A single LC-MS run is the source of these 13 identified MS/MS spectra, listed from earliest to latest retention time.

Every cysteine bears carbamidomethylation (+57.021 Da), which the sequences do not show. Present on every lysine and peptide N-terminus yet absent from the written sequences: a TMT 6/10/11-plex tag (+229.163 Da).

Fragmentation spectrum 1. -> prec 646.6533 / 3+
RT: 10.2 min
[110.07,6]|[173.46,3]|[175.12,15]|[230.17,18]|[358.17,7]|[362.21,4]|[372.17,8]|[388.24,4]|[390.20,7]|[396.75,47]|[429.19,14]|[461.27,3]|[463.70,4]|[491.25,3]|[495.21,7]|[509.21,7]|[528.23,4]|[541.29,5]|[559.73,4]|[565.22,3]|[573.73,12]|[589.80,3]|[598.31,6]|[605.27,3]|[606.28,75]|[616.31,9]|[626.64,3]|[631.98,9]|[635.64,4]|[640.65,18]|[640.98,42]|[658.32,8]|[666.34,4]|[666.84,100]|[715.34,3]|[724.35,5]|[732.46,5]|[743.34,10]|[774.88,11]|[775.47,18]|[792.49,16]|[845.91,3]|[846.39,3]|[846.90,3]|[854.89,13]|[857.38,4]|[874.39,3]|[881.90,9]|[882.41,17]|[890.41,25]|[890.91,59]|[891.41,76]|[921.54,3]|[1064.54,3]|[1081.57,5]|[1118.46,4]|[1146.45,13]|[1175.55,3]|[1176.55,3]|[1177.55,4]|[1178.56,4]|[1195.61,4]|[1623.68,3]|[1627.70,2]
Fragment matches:
ion	m/z
y1 +R	175.12
y4 +PYK	792.49
y4++	396.75
y5 +E	921.54
y5++	461.27
y6 +C	1081.57
y6++	541.29
y7 +N	1195.61
y7++	598.31
y8++ +H	666.84
y9++ +D	724.35
y10++ +T	774.88
b1 +C	390.20
b2 +T	491.25
b3 +D	606.28
b4 +H	743.34
b4++	372.17
b5 +N	857.38
b5++	429.19
b6++ +C	509.21
b7 +E	1146.45
b7++	573.73
y4-NH3	775.47
y4-NH3++	388.24
y6-NH3	1064.54
y7-NH3++	589.80
y8-NH3++	658.32
y9-H2O++	715.34
b7-NH3++	565.22
a1	362.21
a7	1118.46
precursor-H2O+++	640.65
precursor-NH3+++	640.98
imm(H)	110.07
whole tag	230.17
Assignment: CTDHNCEPYKR [firm, 99%]
Mass error: +4.7 ppm | Species: Homo sapiens

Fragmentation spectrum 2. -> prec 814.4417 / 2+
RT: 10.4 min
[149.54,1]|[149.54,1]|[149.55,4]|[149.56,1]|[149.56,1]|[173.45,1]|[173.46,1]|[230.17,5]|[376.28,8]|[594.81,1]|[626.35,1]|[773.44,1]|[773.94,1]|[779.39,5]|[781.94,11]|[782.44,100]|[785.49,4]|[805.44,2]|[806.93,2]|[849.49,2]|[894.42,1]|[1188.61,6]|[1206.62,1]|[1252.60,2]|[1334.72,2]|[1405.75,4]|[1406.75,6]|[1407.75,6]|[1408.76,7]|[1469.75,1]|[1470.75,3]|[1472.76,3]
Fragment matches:
ion	m/z
y1 +K	376.28
y4 +QCD	779.39
y5 +D	894.42
y6++ +K	626.35
b3 +M[Oxidation]KD	849.49
b6 +QCD	1252.60
b3-CH4SO	785.49
b6-CH4SO	1188.61
precursor-CH4SO++	782.44
precursor-H2O++	805.44
whole tag	230.17
Assignment: M[Oxidation]KDQCDK [good, 90%]
Mass error: +0.6 ppm | Species: Homo sapiens

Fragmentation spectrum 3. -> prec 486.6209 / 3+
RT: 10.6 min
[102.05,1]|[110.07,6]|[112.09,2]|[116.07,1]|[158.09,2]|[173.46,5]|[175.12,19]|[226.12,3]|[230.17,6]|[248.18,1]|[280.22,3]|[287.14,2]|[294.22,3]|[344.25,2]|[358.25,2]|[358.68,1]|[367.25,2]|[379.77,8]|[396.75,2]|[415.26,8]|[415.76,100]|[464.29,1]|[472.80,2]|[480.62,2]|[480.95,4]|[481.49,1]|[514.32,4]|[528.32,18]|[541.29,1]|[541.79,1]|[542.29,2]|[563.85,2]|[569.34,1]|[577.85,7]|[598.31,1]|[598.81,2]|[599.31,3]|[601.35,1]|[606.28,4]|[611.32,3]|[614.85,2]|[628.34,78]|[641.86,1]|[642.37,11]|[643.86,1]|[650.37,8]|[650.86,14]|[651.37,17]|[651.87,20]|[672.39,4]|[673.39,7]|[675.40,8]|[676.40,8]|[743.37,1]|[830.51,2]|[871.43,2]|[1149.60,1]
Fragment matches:
ion	m/z
y1 +R	175.12
y5	628.34
y6 +D	743.37
y7 +Q	871.43
b1++ +K	294.22
b2++ +Q	358.25
b3 +D	830.51
b3++	415.76
b4++ +P	464.29
b5++ +Q	528.32
b6++ +V	577.85
b7++ +E	642.37
y1-NH3	158.09
y2-NH3	287.14
y5-NH3	611.32
b6-NH3++	569.34
precursor-H2O+++	480.62
precursor-NH3+++	480.95
int PQ	226.12
imm(E)	102.05
imm(R-NH3)	112.09
whole tag	230.17
Assignment: KQDPQVER [firm, 99%]
Mass error: +0.3 ppm | Species: Homo sapiens

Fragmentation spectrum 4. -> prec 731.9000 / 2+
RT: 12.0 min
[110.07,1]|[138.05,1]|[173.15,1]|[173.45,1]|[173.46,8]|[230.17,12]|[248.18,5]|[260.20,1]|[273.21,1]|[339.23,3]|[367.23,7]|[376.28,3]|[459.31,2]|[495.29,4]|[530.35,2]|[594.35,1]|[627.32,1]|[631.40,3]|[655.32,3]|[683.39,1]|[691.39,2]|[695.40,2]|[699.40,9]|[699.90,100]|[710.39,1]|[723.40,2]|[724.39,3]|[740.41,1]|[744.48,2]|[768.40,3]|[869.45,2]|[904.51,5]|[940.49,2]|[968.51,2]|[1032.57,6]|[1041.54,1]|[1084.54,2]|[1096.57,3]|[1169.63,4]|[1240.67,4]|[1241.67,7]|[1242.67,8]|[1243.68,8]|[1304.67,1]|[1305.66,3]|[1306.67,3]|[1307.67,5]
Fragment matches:
ion	m/z
y1 +K	376.28
y3 +AM[Oxidation]	594.35
y4 +T	695.40
y6 +CI	968.51
y7 +Q	1096.57
b1 +H	367.23
b2 +Q	495.29
b3 +C	655.32
b4 +I	768.40
b5 +T	869.45
b6 +A	940.49
y2-CH4SO	459.31
y3-CH4SO	530.35
y4-CH4SO	631.40
y5-CH4SO	744.48
y6-CH4SO	904.51
y7-CH4SO	1032.57
a1	339.23
a3	627.32
a4	740.41
precursor-CH4SO++	699.90
imm(H)	110.07
whole tag	230.17
Assignment: HQCITAM[Oxidation]K [firm, 99%]
Mass error: +1.1 ppm | Species: Homo sapiens

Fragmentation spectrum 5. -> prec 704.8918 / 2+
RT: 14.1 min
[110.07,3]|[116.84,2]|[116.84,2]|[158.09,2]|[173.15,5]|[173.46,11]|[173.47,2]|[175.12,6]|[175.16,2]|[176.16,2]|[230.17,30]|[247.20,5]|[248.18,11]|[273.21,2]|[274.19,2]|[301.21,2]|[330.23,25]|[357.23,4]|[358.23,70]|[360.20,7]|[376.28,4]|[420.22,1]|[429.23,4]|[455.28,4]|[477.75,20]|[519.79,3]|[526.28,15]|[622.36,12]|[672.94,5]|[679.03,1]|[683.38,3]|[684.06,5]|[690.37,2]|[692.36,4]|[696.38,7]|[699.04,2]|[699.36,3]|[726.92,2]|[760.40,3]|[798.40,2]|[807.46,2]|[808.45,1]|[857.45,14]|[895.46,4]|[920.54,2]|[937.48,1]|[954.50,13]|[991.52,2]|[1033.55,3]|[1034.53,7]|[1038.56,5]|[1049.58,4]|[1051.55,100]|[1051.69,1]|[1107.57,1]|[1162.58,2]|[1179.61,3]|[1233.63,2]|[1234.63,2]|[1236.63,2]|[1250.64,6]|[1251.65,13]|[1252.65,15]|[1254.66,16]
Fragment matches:
ion	m/z
y1 +R	175.12
y3 +QG	360.20
y7	760.40
y8 +P	857.45
y8++	429.23
y9 +P	954.50
y9++	477.75
y10 +P	1051.55
y10++	526.28
b1 +Q	358.23
b2 +P	455.28
b6	807.46
b7 +L	920.54
b8 +E	1049.58
y1-NH3	158.09
y8-H2O++	420.22
y9-NH3	937.48
y10-H2O	1033.55
y10-NH3	1034.53
a1	330.23
precursor-NH3++	696.38
whole tag	230.17
Assignment: QPPPGTLEQGR [firm, 99%]
Mass error: +1.2 ppm | Species: Homo sapiens

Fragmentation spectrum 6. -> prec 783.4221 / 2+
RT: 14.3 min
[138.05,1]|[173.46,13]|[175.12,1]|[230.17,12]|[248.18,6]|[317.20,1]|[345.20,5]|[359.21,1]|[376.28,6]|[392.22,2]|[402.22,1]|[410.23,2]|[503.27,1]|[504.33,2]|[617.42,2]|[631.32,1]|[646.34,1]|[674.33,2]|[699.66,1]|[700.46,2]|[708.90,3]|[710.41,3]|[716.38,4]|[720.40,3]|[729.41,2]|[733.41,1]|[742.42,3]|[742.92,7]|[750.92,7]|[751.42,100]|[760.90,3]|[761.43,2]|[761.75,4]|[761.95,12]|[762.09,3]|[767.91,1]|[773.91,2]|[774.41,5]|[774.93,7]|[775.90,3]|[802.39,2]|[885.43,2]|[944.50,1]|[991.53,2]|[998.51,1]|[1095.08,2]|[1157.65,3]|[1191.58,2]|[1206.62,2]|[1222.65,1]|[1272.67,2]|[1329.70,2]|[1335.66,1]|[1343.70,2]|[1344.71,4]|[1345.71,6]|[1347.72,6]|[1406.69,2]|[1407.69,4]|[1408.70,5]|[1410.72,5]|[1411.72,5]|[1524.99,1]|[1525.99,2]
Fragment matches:
ion	m/z
y1 +K	376.28
y2 +Q	504.33
y3 +L	617.42
b1 +D	345.20
b2 +G	402.22
b3 +T	503.27
b5 +GN	674.33
b6 +Q	802.39
y4-CH4SO	700.46
y9-CH4SO	1157.65
b7-CH4SO	885.43
b8-CH4SO	998.51
a1	317.20
a5	646.34
precursor-CH4SO++	751.42
whole tag	230.17
Assignment: DGTGNQM[Oxidation]LQK [good, 90%]
Mass error: +0.7 ppm | Species: Homo sapiens

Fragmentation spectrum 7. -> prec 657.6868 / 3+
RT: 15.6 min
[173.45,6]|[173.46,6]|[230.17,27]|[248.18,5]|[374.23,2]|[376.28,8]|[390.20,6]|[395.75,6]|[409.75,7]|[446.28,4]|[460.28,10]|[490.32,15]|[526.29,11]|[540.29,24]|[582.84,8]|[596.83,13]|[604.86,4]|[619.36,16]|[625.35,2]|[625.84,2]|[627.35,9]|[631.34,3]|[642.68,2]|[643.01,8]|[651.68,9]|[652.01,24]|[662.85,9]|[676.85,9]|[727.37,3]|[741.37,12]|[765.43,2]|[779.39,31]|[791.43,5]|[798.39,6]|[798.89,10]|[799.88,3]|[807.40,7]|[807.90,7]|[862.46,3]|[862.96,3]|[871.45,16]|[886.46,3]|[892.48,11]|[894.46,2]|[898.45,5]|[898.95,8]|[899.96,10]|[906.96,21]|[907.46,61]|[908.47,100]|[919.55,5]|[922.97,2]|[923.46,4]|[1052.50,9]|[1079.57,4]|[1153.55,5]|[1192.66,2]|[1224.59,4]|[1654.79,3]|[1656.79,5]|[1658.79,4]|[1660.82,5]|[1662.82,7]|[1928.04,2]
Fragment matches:
ion	m/z
y1 +K	376.28
y2 +N	490.32
y3 +E	619.36
y4 +C	779.39
y5 +L	892.48
y6 +C	1052.50
y7 +T	1153.55
y8 +A	1224.59
y9++ +K	791.43
b1 +C	390.20
b2++ +K	374.23
b3++ +A	409.75
b4 +T	919.55
b4++	460.28
b5 +C	1079.57
b5++	540.29
b6 +L	1192.66
b6++	596.83
b7++ +C	676.85
b8++ +E	741.37
b9++ +N	798.39
precursor-H2O+++	651.68
precursor-NH3+++	652.01
whole tag	230.17
b9++ M+1	798.89
Assignment: CKATCLCENK [firm, 99%]
Mass error: +1.5 ppm | Species: Homo sapiens

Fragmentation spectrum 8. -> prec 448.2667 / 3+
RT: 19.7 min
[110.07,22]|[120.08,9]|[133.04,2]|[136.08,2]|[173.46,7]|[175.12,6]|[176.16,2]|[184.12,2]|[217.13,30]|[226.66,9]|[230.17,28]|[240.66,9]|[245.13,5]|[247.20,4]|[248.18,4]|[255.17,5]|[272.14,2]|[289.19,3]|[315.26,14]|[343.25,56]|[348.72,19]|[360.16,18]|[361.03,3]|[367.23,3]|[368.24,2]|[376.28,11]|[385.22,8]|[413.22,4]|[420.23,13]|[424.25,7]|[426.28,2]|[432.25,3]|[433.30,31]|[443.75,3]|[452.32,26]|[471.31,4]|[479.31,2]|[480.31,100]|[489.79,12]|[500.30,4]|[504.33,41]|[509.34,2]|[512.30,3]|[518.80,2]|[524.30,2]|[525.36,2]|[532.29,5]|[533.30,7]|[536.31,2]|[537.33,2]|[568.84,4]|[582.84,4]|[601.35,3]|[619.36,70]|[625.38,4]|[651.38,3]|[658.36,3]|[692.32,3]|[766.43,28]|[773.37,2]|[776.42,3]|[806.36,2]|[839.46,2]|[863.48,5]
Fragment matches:
ion	m/z
y1 +K	376.28
y2 +G	433.30
y3 +A	504.33
y4 +D	619.36
y5 +F	766.43
y6 +P	863.48
y6++	432.25
b1 +L	343.25
b2 +H	480.31
b2++	240.66
b3++ +P	289.19
b5 +FD	839.46
b5++	420.23
y4-H2O	601.35
a1	315.26
a2	452.32
int PF-CO	217.13
int PF	245.13
int PFD	360.16
imm(H)	110.07
imm(F)	120.08
whole tag	230.17
Assignment: LHPFDAGK [firm, 99%]
Mass error: -2.1 ppm | Species: Homo sapiens

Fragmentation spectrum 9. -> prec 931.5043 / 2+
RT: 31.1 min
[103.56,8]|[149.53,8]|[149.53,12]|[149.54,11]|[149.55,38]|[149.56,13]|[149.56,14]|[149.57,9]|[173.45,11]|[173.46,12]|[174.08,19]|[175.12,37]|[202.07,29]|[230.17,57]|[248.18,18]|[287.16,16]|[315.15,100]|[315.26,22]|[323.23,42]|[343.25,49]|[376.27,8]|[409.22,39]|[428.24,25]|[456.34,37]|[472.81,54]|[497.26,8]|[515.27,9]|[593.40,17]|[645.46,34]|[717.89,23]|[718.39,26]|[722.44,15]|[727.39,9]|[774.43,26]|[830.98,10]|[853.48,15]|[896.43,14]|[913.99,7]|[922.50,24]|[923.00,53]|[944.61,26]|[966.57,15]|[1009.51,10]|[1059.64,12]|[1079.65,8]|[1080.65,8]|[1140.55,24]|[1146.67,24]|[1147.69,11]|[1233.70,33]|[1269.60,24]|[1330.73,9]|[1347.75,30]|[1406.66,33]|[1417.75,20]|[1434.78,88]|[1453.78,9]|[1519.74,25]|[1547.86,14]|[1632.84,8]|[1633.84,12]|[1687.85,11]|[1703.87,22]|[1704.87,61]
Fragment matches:
ion	m/z
y1 +R	175.12
y3 +AY	409.22
y7	896.43
y8 +I	1009.51
y9 +M	1140.55
y10 +E	1269.60
y11 +H	1406.66
y12 +L	1519.74
b1 +L	343.25
b2 +L	456.34
b3 +H	593.40
b4 +E	722.44
b5 +M	853.48
b6 +I	966.57
b7 +L	1079.65
b10 +VCD	1453.78
b10++	727.39
b10-H2O++	718.39
a1	315.26
precursor-H2O++	922.50
whole tag	230.17
precursor-H2O++ M+1	923.00
b7 M+1	1080.65
Assignment: LLHEMILVCDAYR [good, 90%]
Mass error: +7.9 ppm | Species: Homo sapiens

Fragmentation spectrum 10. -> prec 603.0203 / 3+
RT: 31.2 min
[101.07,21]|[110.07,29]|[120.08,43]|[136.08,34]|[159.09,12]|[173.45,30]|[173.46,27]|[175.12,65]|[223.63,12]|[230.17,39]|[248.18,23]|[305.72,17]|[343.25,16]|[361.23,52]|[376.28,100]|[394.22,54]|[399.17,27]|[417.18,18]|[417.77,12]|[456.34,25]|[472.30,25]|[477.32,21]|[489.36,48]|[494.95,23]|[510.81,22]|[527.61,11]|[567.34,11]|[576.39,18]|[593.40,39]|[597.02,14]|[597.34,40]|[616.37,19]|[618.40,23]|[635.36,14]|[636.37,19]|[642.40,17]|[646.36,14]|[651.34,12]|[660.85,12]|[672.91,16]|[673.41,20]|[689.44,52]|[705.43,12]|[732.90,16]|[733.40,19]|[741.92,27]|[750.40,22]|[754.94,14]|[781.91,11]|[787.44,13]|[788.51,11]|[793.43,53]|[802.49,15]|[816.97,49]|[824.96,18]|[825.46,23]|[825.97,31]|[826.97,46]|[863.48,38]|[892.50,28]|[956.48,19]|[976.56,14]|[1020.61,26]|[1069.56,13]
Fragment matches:
ion	m/z
y1 +R	175.12
y3++ +RD	223.63
y6 +LVE	787.44
y6++	394.22
y12++	732.90
b1 +L	343.25
b2 +L	456.34
b3 +H	593.40
b4++ +Q	361.23
b5++ +L	417.77
b7 +AD	1020.61
b7++	510.81
b12++	816.97
y8-NH3	956.48
y9-NH3	1069.56
precursor-H2O+++	597.02
precursor-NH3+++	597.34
imm(Q)	101.07
imm(H)	110.07
whole tag	230.17
y12++ M+1	733.40
Assignment: LLHQLADLVERDR [firm, 99%]
Mass error: +4.2 ppm | Species: Homo sapiens

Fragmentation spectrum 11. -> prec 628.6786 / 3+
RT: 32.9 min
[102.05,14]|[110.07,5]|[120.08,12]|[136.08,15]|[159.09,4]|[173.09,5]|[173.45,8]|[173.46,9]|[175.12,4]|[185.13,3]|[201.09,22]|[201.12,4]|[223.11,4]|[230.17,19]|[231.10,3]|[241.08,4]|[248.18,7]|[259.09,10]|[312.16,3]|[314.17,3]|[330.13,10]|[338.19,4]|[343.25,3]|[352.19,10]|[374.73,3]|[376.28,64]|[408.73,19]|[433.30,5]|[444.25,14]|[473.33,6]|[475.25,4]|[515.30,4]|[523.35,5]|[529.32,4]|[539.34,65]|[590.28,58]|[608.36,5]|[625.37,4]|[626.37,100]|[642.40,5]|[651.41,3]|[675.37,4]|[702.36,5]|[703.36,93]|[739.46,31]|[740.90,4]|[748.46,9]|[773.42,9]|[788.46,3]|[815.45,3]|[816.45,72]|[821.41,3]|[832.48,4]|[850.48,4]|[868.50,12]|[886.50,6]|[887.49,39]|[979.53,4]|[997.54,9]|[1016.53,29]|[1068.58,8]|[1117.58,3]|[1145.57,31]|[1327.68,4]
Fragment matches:
ion	m/z
y1 +K	376.28
y2 +Y	539.34
y3 +S	626.37
y4 +L	739.46
y5 +E	868.50
y6 +E	997.54
y7 +A	1068.58
b2 +MN	475.25
b3 +D	590.28
b4 +I	703.36
b5 +I	816.45
b6 +A	887.49
b7 +E	1016.53
b8 +E	1145.57
y3-H2O	608.36
y5-H2O	850.48
y6-H2O	979.53
b10-H2O	1327.68
a4	675.37
a5	788.46
a8	1117.58
int AE-CO	173.09
int IA	185.13
int AE	201.09
int LS	201.12
int EE-CO	231.10
int EE-H2O	241.08
int EE	259.09
int IAE	314.17
int AEE	330.13
imm(E)	102.05
imm(Y)	136.08
whole tag	230.17
Assignment: MNDIIAEELSYK [firm, 99%]
Mass error: +1.3 ppm | Species: Homo sapiens

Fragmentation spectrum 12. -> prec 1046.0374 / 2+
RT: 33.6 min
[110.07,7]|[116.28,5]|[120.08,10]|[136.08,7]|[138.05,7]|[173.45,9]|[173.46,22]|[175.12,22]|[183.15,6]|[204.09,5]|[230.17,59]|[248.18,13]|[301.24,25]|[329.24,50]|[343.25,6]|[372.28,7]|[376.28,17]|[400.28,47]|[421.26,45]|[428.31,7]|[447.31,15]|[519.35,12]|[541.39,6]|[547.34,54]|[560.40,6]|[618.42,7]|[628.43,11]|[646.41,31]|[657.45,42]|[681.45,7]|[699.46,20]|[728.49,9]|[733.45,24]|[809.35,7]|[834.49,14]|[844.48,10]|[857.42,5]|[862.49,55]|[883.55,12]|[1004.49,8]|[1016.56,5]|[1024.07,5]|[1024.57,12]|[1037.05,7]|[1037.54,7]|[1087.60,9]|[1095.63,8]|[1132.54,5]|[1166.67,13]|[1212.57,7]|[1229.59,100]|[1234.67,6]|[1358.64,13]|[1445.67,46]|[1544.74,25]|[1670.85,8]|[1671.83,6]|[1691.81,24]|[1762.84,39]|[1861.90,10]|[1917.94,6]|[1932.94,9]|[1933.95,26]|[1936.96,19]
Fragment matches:
ion	m/z
y1 +R	175.12
y3 +FV	421.26
y7	857.42
y8 +F	1004.49
y10 +GA	1132.54
y11 +P	1229.59
y12 +E	1358.64
y13 +S	1445.67
y14 +V	1544.74
y15 +F	1691.81
y16 +A	1762.84
b1 +V	329.24
b2 +A	400.28
b3 +F	547.34
b4 +V	646.41
b5 +S	733.45
b6 +E	862.49
b8 +PG	1016.56
b9 +A	1087.60
b10 +F	1234.67
y11-NH3	1212.57
b6-H2O	844.48
a1	301.24
a2	372.28
a3	519.35
a4	618.42
a6	834.49
precursor-NH3++	1037.54
imm(F)	120.08
imm(Y)	136.08
whole tag	230.17
Assignment: VAFVSEPGAFSYADFVR [firm, 99%]
Mass error: -3.5 ppm | Species: Homo sapiens

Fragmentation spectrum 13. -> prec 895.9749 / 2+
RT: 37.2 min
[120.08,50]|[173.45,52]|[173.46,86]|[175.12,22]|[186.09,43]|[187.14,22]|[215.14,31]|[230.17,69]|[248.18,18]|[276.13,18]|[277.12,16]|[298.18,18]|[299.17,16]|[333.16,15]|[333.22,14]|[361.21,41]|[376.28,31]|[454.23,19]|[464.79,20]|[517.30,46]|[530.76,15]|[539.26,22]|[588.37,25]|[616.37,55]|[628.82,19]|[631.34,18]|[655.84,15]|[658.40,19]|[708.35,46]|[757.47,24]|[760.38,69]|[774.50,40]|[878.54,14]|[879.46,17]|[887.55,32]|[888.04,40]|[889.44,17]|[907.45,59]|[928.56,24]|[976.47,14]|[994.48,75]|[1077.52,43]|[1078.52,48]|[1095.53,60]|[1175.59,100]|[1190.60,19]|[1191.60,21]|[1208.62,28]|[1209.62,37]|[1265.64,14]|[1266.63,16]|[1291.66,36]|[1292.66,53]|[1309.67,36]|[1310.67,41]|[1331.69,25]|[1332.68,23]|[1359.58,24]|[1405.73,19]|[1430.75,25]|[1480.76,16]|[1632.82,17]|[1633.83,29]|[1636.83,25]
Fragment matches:
ion	m/z
y1 +R	175.12
y6	708.35
y10	1078.52
y11 +P	1175.59
y13 +GV	1331.69
y14 +V	1430.75
b1 +M	361.21
b3 +VG	517.30
b4 +V	616.37
y10-H2O++	530.76
y12-H2O++	628.82
a1	333.22
a4	588.37
whole tag	230.17
Assignment: MVGVPAALDMMLTGR [good, 90%]
Mass error: -5.8 ppm | Species: Homo sapiens

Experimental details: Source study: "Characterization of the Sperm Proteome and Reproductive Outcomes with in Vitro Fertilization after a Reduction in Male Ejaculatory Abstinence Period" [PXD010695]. Sample source (organism): Homo sapiens. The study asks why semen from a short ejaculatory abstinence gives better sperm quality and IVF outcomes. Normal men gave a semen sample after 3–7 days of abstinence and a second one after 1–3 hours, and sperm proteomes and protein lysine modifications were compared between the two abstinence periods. Sample details: material: sperm from semen; clinical group: normal. The protein sample was treated with trypsin for digestion. MS instrument: Orbitrap Fusion | fragmentation: HCD.